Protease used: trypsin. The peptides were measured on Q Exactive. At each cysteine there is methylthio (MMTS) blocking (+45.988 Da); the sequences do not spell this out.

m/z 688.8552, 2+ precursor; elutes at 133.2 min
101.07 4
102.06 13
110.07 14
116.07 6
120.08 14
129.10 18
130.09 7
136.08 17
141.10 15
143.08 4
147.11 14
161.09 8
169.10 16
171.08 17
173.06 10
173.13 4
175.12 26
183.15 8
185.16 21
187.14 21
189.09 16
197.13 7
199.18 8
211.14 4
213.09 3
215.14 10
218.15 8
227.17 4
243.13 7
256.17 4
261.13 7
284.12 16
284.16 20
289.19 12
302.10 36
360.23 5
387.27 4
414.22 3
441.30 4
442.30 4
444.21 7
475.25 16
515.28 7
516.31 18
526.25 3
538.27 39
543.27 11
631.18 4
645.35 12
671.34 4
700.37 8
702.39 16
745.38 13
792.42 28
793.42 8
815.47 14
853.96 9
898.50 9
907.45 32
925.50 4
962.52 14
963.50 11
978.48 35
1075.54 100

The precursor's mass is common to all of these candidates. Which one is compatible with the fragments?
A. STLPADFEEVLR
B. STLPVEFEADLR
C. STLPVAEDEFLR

Candidate A: STLPADFEEVLR. Matched fragment ions of the b and y series: 10 for A, 5 for B and 5 for C.

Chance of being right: 0.99
Peak identities: {"imm E": 102.06, "imm F": 120.08, "int(PA-CO)": 141.10, "a2": 161.09, "int(PA)": 169.10, "b2-H2O": 171.08, "y1": 175.12, "int(LP-CO)": 183.15, "int(TL-CO)": 187.14, "b2": 189.09, "int(TL-H2O)": 197.13, "int(LP)": 211.14, "int(TL)": 215.14, "int(PAD)": 284.12, "b3-H2O": 284.16, "y3": 387.27, "y4": 516.31, "y9++": 538.27, "y5": 645.35, "y6": 792.42, "y7": 907.45, "y8": 978.48, "y9": 1075.54}